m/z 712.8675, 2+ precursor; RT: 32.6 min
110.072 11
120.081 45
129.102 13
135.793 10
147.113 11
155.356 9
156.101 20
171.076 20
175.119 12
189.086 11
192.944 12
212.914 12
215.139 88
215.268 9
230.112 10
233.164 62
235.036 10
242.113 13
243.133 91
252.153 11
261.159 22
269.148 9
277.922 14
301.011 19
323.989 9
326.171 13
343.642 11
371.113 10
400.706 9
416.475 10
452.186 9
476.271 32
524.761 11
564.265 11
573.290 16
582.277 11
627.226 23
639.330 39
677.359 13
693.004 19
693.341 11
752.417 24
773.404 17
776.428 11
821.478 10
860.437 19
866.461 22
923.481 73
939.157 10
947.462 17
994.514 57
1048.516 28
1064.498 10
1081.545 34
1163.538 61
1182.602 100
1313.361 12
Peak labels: 147.113 y1, 476.271 y3, 639.330 y4, 752.417 y5, 866.461 y6, 923.481 y7, 994.514 y8, 1081.545 y9, 1182.602 y10, 243.133 b2, 129.102 y1-H2O, 326.171 b3-H2O, 215.139 a2, 171.076 int(TS-H2O), 189.086 int(TS)
Peptide: LETSAGNLYK(lac)EK
Conf.: 0.90
Modifications: lactylation on K10
Chemical formula: C62H101N15O23
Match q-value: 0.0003
Order taken from the database: L1-E2, K10-E11

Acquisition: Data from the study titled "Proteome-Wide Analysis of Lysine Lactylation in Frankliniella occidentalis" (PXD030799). In terms of species, the sample is from Frankliniella sp. BIOUG14947-G11. Sample conditions: material: whole insect; extract: anti-lactyllysine immunoaffinity enrichment. The protein sample was treated with trypsin for digestion. Spectra were recorded on Q Exactive HF using HCD fragmentation.